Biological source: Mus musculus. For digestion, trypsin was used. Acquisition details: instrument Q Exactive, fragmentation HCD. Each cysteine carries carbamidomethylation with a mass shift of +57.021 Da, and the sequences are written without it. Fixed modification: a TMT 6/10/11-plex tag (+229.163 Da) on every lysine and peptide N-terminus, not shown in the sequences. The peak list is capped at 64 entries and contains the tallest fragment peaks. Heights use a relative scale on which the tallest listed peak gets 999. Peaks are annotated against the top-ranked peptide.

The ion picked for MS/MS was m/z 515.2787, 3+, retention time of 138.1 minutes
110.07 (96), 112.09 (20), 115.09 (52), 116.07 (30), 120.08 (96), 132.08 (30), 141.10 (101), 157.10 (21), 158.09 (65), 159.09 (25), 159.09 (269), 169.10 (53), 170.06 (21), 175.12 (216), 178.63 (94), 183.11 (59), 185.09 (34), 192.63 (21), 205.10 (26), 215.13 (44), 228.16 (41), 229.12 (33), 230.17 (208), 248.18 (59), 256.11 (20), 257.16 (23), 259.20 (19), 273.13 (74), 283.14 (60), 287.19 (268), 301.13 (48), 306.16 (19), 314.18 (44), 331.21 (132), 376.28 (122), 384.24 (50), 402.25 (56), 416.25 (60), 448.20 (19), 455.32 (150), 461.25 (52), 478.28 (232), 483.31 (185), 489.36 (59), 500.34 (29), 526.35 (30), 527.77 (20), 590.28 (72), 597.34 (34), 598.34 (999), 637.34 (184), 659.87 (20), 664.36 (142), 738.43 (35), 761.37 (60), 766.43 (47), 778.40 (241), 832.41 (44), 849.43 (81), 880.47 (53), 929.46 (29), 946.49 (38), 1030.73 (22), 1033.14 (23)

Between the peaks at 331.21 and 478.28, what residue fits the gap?
Peak-to-peak difference 147.07; matches phenylalanine (F), residue mass 147.07.

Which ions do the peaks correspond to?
{"175.12": "y1", "331.21": "y3", "478.28": "y4", "664.36": "y5", "778.40": "y6", "849.43": "y7", "946.49": "y8", "287.19": "b1", "384.24": "b2", "483.31": "b3", "598.34": "b4", "766.43": "b6", "880.47": "b7", "158.09": "y1-NH3", "257.16": "y2-NH3", "314.18": "y3-NH3", "461.25": "y4-NH3", "761.37": "y6-NH3", "832.41": "y7-NH3", "929.46": "y8-NH3", "259.20": "a1", "455.32": "a3", "738.43": "a6", "141.10": "int(PA-CO)", "157.10": "int(GV)", "169.10": "int(PA)", "205.10": "int(FG)", "273.13": "int(NW-CO)", "283.14": "int(PAN)", "301.13": "int(NW)", "448.20": "int(NWF)", "112.09": "immonium R-NH3", "120.08": "immonium F", "159.09": "immonium W", "230.17": "cleaved tag"}

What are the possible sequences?
1. GPVDPANWFGVR | 0.99

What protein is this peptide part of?
Piezo-type mechanosensitive ion channel component 1 (Piezo1, E2JF22), residues 904 to 915.

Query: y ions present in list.
y1, y3, y4, y5, y6, y7 and y8.

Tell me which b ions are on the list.
b1, b2, b3, b4, b6 and b7.